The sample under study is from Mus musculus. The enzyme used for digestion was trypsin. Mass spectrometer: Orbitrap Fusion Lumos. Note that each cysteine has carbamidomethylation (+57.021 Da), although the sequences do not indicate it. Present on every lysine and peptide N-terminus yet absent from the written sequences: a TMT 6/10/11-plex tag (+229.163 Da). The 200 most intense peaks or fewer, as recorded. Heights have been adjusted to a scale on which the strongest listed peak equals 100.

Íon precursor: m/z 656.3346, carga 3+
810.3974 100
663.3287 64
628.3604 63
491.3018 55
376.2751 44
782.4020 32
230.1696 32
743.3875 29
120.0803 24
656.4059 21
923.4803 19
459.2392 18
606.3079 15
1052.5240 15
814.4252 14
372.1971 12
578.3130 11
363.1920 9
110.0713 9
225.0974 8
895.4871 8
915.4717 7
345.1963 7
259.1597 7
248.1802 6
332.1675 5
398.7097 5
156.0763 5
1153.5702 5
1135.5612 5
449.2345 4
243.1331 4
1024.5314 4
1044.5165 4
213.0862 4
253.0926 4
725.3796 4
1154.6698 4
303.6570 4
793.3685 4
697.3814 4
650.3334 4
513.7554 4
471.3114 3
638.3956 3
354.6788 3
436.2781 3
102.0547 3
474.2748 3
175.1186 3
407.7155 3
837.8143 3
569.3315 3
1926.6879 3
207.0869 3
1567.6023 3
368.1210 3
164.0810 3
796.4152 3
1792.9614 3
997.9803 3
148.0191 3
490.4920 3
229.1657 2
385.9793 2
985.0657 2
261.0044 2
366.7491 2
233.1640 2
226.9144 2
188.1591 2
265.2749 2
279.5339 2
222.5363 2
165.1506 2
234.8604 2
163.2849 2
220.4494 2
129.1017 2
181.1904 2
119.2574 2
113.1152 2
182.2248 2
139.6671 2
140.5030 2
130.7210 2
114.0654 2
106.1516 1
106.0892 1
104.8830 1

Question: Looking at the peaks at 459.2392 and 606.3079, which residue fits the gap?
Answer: Difference 147.0687, in line with phenylalanine (F) (residue mass 147.0684).

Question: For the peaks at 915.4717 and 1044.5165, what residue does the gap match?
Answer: It works out to 129.0448, which fits glutamate (E) (residue mass 129.0426).

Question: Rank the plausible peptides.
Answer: DNFGFIETAN(+0.98)HDK (99%)

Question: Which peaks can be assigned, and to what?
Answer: 376.2751 (y1), 491.3018 (y2), 628.3604 (y3), 743.3875 (y4), 372.1971 (y4²⁺), 814.4252 (y5), 407.7155 (y5²⁺), 915.4717 (y6), 1044.5165 (y7), 345.1963 (b1), 459.2392 (b2), 606.3079 (b3), 663.3287 (b4), 810.3974 (b5), 923.4803 (b6), 1052.5240 (b7), 1153.5702 (b8), 474.2748 (y2-NH3), 725.3796 (y4-H2O), 363.1920 (y4-H2O²⁺), 796.4152 (y5-H2O), 398.7097 (y5-H2O²⁺), 449.2345 (y6-H2O²⁺), 513.7554 (y7-H2O²⁺), 793.3685 (b5-NH3), 1135.5612 (b8-H2O), 578.3130 (a3), 782.4020 (a5), 895.4871 (a6), 1024.5314 (a7), 650.3334 (parent-H2O³⁺), 225.0974 (internal N(+0.98)H-CO), 243.1331 (internal IE), 253.0926 (internal N(+0.98)H), 368.1210 (internal N(+0.98)HD), 102.0547 (Imm-E), 110.0713 (Imm-H), 120.0803 (Imm-F), 230.1696 (intact tag)

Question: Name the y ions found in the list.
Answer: y1, y2, y3, y4, y5, y6 and y7.

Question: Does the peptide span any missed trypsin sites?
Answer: No.

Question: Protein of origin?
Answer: Cold shock domain-containing protein E1 (Csde1, Q91W50), residues 528 to 540.